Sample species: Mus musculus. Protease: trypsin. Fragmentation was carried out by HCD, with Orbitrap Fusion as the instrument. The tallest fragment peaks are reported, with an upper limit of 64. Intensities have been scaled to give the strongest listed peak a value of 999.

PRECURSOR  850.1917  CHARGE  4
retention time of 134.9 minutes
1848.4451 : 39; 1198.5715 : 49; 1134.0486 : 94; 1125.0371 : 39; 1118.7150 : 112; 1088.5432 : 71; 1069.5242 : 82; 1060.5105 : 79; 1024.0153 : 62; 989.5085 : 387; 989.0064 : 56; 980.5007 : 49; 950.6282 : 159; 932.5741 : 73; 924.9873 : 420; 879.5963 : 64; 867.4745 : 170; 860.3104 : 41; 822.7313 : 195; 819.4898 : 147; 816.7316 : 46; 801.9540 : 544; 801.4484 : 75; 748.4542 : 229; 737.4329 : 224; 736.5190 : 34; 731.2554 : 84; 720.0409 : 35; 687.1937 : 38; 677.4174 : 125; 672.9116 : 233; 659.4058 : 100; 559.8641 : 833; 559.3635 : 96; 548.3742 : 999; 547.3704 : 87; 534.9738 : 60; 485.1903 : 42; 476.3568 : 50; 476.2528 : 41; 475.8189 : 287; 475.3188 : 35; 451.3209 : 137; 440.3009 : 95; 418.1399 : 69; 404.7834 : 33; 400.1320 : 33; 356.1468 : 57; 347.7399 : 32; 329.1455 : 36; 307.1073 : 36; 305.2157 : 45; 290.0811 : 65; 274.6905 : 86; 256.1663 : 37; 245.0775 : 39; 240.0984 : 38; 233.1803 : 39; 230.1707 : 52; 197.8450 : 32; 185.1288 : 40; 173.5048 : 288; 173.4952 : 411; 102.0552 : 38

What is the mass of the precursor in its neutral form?
In daltons, 3396.738, from (m/z − 1.00728) × 4.

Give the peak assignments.
y1+ = 451.3209, y2+ = 548.3742, y2++ = 274.6905, y3+ = 677.4174, y4+ = 748.4542, y5+ = 819.4898, y6+ = 932.5741, b2++ = 404.7834, b3+ = 879.5963, b3++ = 440.3009, b4+ = 950.6282, b4++ = 475.8189, b6+ = 1118.7150, b6++ = 559.8641, b8++ = 672.9116, b9++ = 737.4329, b10++ = 801.9540, b11++ = 867.4745, b12++ = 924.9873, b13++ = 989.5085, b14++ = 1069.5242, b15++ = 1134.0486, y3-H2O+ = 659.4058, b13-H2O++ = 980.5007, b14-H2O++ = 1060.5105, b15-H2O++ = 1125.0371, internal AL = 185.1288, internal DE = 245.0775, internal ALA = 256.1663, internal EC(cam) = 290.0811, internal EQA = 329.1455, internal PEE = 356.1468, internal C(cam)EQ-H2O = 400.1320, internal C(cam)EQ = 418.1399, internal PEEE = 485.1903, internal PEEEMD = 731.2554, E immonium = 102.0552, cleaved tag = 305.2157

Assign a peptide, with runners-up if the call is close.
(tmtpro)-K(tmtpro)AAAPAPEEEMDEC(cam)EQALAAEPK(tmtpro)
P(correct): 0.99

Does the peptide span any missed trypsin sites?
The number of missed sites is 1: after K1.

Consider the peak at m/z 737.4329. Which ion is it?
The annotation at m/z 737.4329 is b9++, which stands for the first 9 residues (KAAAPAPEE), charge 2+.